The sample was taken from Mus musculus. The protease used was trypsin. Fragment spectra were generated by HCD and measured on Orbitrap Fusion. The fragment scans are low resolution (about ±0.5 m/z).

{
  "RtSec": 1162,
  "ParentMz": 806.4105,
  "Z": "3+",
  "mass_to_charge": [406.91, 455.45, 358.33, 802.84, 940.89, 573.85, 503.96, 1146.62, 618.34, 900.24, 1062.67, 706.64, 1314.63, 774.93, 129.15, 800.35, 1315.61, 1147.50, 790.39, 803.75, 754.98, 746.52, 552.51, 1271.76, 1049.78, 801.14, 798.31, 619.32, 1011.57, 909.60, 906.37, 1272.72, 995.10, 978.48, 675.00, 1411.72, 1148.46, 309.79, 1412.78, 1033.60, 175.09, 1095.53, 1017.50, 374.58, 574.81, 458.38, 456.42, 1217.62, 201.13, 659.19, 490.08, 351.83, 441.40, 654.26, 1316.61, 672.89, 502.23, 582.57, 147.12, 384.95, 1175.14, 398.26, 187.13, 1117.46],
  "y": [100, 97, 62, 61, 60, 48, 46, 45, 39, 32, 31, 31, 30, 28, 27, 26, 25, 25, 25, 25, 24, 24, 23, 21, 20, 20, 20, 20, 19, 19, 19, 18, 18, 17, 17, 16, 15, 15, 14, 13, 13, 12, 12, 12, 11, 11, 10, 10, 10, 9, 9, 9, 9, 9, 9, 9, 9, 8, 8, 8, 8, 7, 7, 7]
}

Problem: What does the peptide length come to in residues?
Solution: 23 residues.

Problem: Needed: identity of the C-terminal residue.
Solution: Arginine, R.

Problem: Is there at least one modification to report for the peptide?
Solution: No.

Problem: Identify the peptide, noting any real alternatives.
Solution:
- SRVFQPPPPPPAPSGDGATEKER (prob. 99%)

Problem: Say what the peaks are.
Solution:
y1: 175.09
b5^2+: 309.79
b6^2+: 358.33
b7^2+ or y12^3+: 406.91
b8^2+: 455.45
b9^2+ or y15^3+: 503.96
b10^2+: 552.51
y11^2+: 573.85
b5: 618.34
b5 13C: 619.32
y14^2+: 706.64
y15^2+: 754.98
y7: 790.39
y18^2+: 900.24
b8: 909.60
y11: 1146.62
y11 13C: 1147.50
y12: 1217.62
b12: 1271.76
b12 13C: 1272.72
y13: 1314.63
y13 13C: 1315.61
y14: 1411.72
y14 13C: 1412.78

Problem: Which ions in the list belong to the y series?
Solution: y1, y7, y11, y12, y13, y14, y15 and y18.

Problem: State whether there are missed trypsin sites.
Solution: 2 in total, after R2 and K21.